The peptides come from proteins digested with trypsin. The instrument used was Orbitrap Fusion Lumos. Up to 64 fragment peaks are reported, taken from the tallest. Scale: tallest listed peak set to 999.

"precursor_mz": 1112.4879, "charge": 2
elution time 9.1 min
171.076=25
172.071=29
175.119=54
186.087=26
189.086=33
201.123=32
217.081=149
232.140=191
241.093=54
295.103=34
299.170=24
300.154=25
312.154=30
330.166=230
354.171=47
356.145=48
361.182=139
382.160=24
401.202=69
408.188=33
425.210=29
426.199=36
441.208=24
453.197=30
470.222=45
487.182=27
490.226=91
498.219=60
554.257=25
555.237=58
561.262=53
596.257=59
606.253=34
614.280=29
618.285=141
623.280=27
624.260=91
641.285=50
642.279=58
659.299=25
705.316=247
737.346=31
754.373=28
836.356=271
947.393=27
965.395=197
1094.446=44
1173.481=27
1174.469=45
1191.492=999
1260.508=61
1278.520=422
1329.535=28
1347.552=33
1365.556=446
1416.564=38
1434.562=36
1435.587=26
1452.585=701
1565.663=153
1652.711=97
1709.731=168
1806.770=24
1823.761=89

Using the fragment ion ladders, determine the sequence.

In neutral form, the 2+ precursor at m/z 1112.4879 has a mass of 2222.961 Da.

Series: y; read from: C-terminus; start: water plus a proton (19.018):
y1 175.119: +156.101 = R
y2 232.140: +57.021 = G
y3 361.182: +129.042 = E
y4 490.226: +129.044 = E
y5 561.262: +71.036 = A
y6 618.285: +57.023 = G
y7 705.316: +87.031 = S
y8 836.356: +131.040 = M
y9 965.395: +129.039 = E
y10 1094.446: +129.051 = E
y11 1191.492: +97.046 = P
y12 1278.520: +87.028 = S
y13 1365.556: +87.036 = S
y14 1452.585: +87.029 = S
y15 1565.663: +113.078 = L/I
y16 1652.711: +87.048 = S
y17 1709.731: +57.020 = G
y18 1823.761: +114.030 = N
From the end of the y ladder to the whole peptide (MH+): 400.21 = a gap (residues unknown)

b series from the N-terminal end, starting value H+ (1.007):
b2 217.081: +216.074 = possibly D + T, or E + S
b3 330.166: +113.085 = L/I
b4 401.202: +71.036 = A
b? 659.299: +258.097 = perhaps E + E

Sequence with mass gaps: <gap 216.074>LANGSLSSSPEEMSGAEEGR. Leu and Ile weigh the same, so both are written L.

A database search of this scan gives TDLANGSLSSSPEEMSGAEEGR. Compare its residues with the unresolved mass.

216.074: TD, 216.075 by calculation
Its calculated mass is 2222.960 Da, and the precursor gives 2222.961.

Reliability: confident, 99%
Peak identities:
172.071 int NG
175.119 y1
186.087 int AN
189.086 a2
201.123 int SL
217.081 b2
232.140 y2
299.170 int LAN
300.154 int DLA
312.154 b3-H2O
330.166 b3
356.145 int PEE
361.182 y3
401.202 b4
487.182 int PEEM
490.226 y4
498.219 b5-NH3
554.257 b6-H2O
555.237 b6-NH3
561.262 y5
596.257 y11^2
618.285 y6
641.285 b7-H2O
642.279 b7-NH3
659.299 b7
705.316 y7
754.373 b8-H2O
836.356 y8
947.393 y9-H2O
965.395 y9
1094.446 y10
1173.481 y11-H2O
1174.469 y11-NH3
1191.492 y11
1260.508 y12-H2O
1278.520 y12
1347.552 y13-H2O
1365.556 y13
1434.562 y14-H2O
1452.585 y14
1565.663 y15
1652.711 y16
1709.731 y17
1823.761 y18